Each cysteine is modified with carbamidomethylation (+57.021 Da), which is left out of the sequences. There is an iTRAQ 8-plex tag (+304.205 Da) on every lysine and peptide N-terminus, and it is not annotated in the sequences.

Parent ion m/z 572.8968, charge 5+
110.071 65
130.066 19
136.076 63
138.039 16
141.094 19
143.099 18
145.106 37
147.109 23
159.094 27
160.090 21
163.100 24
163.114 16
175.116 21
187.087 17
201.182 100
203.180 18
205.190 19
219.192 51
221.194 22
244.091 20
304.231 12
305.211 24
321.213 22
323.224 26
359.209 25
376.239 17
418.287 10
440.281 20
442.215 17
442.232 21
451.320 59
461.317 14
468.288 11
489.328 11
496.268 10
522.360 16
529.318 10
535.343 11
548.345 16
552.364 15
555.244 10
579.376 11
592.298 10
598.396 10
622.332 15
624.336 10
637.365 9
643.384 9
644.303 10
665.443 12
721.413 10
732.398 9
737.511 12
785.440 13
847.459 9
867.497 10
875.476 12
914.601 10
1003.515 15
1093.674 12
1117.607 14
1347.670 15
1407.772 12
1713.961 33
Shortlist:
* RVDEAELDDEVQDQPLRPK - high
Modified residues: only the fixed ones | Elemental formula: C108[13C]14H202N34[15N]2O42 | Calculated mass: 2859.5188 Da | Cleavages seen: 7 of 18 | Taxon: Arachis hypogaea
Ions assigned:
| m/z | ion |
|---|---|
| 451.320 | y1 |
| 914.601 | y5 |
| 643.384 | y8^2 |
| 461.317 | b1 |
| 875.476 | b5 |
| 1117.607 | b7 |
| 1347.670 | b9 |
| 305.211 | tag ion |

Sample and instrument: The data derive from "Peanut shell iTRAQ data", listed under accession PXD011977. The biological material was derived from Arachis hypogaea. Recorded for this sample: run type: fraction series; material: shell; extract: high-pH reversed-phase peptide fraction; itraq channels: mixed treatment conditions. Protein cleavage by trypsin. Mass spectrometer: TripleTOF 5600.